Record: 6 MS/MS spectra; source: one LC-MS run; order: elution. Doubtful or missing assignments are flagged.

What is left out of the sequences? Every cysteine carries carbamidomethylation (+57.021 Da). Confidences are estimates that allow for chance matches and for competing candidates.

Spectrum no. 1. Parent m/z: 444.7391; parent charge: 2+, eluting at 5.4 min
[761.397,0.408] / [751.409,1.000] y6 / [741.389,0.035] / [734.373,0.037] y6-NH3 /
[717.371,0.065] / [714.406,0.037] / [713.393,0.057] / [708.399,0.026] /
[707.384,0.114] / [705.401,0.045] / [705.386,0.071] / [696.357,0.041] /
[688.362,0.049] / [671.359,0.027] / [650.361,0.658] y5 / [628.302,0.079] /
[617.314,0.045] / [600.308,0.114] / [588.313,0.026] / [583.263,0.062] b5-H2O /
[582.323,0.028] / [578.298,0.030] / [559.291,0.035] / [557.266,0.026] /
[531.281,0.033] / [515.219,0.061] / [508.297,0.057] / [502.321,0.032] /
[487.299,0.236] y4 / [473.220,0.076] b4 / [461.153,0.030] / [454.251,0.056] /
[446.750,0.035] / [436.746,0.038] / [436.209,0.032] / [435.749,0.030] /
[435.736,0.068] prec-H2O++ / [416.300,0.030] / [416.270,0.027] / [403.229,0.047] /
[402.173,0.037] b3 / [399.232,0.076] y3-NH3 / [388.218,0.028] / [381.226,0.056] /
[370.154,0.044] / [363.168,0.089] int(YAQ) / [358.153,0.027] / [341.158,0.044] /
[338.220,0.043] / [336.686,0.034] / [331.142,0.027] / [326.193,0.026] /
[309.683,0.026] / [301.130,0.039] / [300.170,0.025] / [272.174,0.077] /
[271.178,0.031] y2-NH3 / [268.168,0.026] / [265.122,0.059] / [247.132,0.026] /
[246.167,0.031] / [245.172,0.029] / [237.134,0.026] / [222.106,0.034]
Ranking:
1. HTYAQLR: toss-up, 50%
2. other: toss-up, 50%
Precursor neutral mass: 887.464 Da

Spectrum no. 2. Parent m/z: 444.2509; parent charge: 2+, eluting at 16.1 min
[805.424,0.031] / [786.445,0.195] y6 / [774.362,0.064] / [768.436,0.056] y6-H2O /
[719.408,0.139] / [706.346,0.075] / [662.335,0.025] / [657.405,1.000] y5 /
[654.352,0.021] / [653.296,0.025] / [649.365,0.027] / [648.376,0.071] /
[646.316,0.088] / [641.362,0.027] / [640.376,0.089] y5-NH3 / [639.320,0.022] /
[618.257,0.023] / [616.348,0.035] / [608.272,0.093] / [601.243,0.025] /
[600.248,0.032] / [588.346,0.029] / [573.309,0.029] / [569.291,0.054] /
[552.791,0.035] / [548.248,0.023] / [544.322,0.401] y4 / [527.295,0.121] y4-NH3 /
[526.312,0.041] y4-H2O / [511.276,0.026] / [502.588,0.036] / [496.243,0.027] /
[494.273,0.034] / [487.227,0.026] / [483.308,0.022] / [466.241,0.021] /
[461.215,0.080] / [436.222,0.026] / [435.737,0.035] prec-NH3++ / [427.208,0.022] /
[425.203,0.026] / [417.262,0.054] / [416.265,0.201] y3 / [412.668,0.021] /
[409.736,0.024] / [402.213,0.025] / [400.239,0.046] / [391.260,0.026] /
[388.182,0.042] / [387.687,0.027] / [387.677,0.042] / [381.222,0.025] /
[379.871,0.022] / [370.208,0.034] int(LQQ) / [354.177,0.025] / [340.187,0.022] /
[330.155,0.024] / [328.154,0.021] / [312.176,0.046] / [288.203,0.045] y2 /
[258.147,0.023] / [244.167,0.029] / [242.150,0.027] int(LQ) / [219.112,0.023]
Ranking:
1. TELQQIR: very likely, 95%
Monoisotopic mass: 886.4872 Da
Cleavages seen: 5 of 6
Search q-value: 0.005
Precursor neutral mass: 886.487 Da

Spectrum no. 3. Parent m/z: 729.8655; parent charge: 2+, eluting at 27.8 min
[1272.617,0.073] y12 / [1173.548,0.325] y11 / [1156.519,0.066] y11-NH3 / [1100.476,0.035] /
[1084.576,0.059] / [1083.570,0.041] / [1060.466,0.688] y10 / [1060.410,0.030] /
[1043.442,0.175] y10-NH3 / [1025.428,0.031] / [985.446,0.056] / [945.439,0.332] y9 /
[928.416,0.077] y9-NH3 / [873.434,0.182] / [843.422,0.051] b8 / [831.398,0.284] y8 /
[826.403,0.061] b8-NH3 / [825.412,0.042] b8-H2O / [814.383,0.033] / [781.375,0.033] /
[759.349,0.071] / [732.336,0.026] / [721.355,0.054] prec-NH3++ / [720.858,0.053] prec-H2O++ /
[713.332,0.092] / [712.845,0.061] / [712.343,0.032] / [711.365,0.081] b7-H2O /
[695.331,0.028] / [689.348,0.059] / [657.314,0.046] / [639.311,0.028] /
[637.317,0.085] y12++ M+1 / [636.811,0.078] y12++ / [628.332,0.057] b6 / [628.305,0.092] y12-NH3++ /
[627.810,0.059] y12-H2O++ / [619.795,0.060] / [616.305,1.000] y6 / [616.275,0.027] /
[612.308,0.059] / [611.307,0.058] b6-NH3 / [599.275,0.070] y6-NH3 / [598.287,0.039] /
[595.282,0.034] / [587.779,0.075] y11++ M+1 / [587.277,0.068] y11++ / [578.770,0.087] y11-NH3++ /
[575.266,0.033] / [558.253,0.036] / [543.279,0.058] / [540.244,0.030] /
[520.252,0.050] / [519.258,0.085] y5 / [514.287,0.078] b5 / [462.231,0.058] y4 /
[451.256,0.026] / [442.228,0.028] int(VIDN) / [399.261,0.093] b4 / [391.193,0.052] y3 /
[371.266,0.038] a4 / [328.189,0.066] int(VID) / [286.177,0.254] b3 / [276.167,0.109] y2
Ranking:
1. SVVIDNTNPGADTR: near certain, 99%
Monoisotopic mass: 1457.7110 Da
Cleavages seen: 10 of 13
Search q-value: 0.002
Precursor neutral mass: 1457.716 Da

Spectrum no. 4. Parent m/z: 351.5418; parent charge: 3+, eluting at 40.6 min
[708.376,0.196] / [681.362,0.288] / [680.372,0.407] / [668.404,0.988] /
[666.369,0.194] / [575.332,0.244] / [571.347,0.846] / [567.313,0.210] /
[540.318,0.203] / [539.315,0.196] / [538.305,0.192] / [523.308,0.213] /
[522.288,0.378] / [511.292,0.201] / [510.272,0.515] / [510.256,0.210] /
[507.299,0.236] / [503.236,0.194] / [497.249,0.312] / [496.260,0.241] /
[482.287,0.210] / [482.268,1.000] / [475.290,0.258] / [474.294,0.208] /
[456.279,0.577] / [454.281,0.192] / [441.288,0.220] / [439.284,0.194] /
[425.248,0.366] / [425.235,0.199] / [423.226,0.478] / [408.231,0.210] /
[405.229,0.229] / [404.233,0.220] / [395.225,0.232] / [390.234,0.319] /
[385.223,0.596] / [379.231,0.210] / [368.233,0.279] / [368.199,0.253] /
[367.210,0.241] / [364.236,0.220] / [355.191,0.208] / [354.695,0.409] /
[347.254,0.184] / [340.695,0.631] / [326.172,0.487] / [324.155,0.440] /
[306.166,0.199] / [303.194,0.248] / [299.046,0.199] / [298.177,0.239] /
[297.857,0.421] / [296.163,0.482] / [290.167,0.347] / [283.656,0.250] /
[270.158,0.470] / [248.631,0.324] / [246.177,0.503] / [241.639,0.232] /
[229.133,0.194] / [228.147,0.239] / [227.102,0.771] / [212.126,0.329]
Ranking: unassigned
Precursor neutral mass: 1051.604 Da

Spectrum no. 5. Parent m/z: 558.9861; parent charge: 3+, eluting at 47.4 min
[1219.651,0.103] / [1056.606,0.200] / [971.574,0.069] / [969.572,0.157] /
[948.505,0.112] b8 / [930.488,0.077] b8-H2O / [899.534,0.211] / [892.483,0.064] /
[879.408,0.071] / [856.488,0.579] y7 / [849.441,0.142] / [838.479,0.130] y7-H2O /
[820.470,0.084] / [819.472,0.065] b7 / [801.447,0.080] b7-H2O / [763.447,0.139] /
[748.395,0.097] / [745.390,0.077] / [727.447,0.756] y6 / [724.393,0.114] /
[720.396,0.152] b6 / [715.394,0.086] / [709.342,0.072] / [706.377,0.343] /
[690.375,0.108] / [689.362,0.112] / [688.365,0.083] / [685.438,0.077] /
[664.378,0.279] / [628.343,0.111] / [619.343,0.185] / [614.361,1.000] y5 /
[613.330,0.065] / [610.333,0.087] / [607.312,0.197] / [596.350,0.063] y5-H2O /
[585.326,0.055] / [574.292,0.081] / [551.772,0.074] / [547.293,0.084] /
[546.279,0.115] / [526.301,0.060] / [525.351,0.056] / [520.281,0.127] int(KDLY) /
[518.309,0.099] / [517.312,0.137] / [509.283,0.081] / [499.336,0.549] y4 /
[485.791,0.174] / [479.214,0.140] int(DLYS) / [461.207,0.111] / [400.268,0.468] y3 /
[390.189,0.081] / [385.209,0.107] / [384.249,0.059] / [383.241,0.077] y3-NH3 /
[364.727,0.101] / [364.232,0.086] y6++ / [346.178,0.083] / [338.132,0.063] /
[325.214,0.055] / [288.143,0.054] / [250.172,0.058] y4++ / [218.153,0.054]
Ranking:
1. IKDLYSVEIDVPKR: very likely, 90%
Monoisotopic mass: 1673.9352 Da
Cleavages seen: 6 of 13
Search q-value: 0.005
Precursor neutral mass: 1673.936 Da

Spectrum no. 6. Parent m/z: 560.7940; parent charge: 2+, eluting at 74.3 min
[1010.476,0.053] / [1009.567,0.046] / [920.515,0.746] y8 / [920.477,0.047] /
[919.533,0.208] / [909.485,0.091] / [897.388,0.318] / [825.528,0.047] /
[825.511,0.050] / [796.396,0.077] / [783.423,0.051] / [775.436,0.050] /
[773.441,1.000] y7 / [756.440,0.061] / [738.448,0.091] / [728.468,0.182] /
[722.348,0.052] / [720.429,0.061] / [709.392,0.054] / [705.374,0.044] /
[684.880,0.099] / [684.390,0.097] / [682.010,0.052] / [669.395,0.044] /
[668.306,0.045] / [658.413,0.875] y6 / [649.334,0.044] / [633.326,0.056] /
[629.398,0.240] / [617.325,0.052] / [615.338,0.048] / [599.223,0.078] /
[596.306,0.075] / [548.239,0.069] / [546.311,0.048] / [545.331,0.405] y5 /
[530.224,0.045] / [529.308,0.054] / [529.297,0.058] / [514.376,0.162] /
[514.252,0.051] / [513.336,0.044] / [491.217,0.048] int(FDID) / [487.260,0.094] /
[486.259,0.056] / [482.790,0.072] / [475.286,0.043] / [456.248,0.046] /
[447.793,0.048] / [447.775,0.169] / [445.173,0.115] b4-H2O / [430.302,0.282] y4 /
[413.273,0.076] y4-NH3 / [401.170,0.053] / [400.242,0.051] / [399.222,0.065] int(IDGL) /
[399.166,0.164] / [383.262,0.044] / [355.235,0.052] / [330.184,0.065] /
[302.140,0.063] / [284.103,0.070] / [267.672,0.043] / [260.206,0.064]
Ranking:
1. EAFDIDGLLK: very likely, 90%
Monoisotopic mass: 1119.5812 Da
Cleavages seen: 5 of 9
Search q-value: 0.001
Precursor neutral mass: 1119.573 Da

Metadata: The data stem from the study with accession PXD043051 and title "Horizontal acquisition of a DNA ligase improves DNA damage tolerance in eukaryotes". The analysed material came from Adineta vaga. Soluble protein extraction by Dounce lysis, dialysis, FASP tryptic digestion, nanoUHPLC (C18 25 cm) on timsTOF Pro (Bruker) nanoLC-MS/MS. Experimental condition: material: whole animal soluble protein extract. Proteins were subjected to digestion with trypsin. Instrument of acquisition: timsTOF Pro.